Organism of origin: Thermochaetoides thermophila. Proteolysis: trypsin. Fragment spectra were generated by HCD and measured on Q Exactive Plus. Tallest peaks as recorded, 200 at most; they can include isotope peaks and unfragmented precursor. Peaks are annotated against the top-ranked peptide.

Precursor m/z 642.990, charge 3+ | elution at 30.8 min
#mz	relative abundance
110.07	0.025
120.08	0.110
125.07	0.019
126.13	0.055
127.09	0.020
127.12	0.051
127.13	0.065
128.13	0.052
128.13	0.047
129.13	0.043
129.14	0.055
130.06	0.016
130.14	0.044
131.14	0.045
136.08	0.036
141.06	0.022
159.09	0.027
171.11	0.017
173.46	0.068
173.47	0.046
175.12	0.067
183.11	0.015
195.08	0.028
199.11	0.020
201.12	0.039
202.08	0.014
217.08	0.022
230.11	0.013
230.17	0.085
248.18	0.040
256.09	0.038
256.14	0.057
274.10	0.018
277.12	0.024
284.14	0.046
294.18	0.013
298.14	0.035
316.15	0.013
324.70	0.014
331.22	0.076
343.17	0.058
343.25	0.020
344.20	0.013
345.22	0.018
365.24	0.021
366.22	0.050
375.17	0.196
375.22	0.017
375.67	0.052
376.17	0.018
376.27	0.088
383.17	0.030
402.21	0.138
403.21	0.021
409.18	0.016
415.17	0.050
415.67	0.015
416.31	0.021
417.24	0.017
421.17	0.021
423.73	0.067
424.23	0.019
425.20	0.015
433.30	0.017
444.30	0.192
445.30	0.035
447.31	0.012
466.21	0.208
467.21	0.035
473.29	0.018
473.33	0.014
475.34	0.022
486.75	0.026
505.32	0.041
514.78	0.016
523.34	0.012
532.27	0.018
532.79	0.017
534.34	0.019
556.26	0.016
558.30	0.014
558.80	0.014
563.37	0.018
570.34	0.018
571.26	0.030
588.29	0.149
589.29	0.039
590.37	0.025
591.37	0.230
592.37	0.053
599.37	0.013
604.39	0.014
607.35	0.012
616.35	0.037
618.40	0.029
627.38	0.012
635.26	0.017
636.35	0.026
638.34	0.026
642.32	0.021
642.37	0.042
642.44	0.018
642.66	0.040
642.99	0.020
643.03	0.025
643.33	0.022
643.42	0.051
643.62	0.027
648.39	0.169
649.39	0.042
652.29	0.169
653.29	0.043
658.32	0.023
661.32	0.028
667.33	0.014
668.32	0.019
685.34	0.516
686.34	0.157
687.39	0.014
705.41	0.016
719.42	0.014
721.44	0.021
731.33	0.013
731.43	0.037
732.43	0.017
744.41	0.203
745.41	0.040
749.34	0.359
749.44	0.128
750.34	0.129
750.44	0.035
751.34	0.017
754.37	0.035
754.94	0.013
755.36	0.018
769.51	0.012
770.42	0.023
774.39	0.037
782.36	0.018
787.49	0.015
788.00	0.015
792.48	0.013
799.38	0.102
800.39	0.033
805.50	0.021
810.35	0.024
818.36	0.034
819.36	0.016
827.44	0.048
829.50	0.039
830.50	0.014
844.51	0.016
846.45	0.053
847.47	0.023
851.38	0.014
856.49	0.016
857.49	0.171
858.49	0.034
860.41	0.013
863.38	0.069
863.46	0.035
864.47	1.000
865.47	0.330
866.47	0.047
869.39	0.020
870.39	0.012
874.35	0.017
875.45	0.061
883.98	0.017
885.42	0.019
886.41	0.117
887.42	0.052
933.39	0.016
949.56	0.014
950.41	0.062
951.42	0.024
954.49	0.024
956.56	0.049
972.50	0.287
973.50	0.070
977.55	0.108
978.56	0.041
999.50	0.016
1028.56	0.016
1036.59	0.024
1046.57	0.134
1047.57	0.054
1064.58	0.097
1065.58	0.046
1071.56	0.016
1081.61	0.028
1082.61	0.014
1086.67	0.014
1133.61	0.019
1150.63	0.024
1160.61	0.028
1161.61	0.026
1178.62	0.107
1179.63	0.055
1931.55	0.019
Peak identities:
ion	m/z
y1 +R	175.12
y3 +SM[+15.9949]	409.18
y4 +G	466.21
y5 +W	652.29
y6 +P	749.34
y6^2	375.17
y7 +N	863.38
y8 +S	950.41
b1 +[+229.1629]-T	331.22
b2 +L	444.30
b3 +F	591.37
b4 +G	648.39
b5 +T	749.44
b6 +D	864.47
b7 +L	977.55
b8 +S	1064.58
b9 +N	1178.62
y4-64	402.21
y5-64	588.29
y5-17	635.26
y6-64	685.34
y6-18	731.33
y6-64^2	343.17
y7-64	799.38
y8-64	886.41
y8-17	933.39
y9-64	999.50
b5-18	731.43
b6-18	846.45
b8-18	1046.57
b9-18	1160.61
a2	416.31
a3	563.37
a5	721.44
a7	949.56
a8	1036.59
a9	1150.63
parent^3	642.99
LS-18 internal	183.11
LS internal	201.12
SN internal	202.08
TD internal	217.08
GTD-18 internal	256.09
PW-28 internal	256.14
GTD internal	274.10
PW internal	284.14
DLS-18 internal	298.14
DLS internal	316.15
FGTD internal	421.17
immonium F	120.08
immonium W	159.09
cleaved tag	230.17
reporter	126.13
reporter	127.12
reporter	127.13
reporter	128.13
reporter	128.13
reporter	129.13
reporter	129.14
reporter	130.14
reporter	131.14
y6^2 13C	375.67
y6^2 13C2	376.17
y4-64 13C	403.21
b2 13C	445.30
y4 13C	467.21
y5-64 13C	589.29
b3 13C	592.37
b4 13C	649.39
y5 13C	653.29
y6-64 13C	686.34
b5-18 13C	732.43
y6 13C	750.34
b5 13C	750.44
y6 13C2	751.34
y7-64 13C	800.39
b6 13C	865.47
b6 13C2	866.47
y8-64 13C	887.42
y8 13C	951.42
b7 13C	978.56
b8-18 13C	1047.57
b8 13C	1065.58
b9-18 13C	1161.61
b9 13C	1179.63
Interpretation: [+229.1629]-TLFGTDLSNPWGSM[+15.9949]R
Probability correct: 99%
Elemental formula: C82[13C]4H132N21[15N]O26S
Matched intensity: 68%
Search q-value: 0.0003
Protein: Survival factor 1 (CTHT_0031420, G0S4L4)
Species: Chaetomium thermophilum